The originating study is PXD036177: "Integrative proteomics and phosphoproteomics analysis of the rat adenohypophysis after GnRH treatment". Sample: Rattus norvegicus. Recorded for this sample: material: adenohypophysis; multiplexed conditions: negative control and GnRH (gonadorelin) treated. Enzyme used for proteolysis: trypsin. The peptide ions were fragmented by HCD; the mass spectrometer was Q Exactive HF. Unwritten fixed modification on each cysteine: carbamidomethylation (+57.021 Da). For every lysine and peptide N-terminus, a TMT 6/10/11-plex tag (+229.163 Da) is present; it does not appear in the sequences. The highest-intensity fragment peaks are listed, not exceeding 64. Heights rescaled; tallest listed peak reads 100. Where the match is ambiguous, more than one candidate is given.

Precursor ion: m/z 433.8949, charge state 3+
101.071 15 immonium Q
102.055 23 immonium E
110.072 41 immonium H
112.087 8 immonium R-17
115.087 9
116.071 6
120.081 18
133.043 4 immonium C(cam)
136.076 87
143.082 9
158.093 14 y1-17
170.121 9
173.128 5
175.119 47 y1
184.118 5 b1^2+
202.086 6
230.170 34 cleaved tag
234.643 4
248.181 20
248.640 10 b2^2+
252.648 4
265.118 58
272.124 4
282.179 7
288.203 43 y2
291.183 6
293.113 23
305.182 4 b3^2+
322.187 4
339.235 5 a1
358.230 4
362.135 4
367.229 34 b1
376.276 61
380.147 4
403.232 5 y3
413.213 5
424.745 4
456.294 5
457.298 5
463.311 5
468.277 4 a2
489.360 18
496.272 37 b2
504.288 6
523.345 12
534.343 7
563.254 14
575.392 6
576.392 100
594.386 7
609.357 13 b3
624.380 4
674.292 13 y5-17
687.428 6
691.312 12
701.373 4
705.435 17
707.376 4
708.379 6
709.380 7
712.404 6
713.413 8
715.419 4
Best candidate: HELQCDLR, 99%
PTMs: only the fixed ones | Chemical formula: C51[13C]4H91N16[15N]O17S | Mass error: +1.9 ppm | Cleavages seen: 6 of 7 | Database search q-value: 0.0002 | Protein: Activating molecule in BECN1-regulated autophagy protein 1 (Ambra1, F1LNQ2) | Position in protein: 498-505 | Species: Rattus norvegicus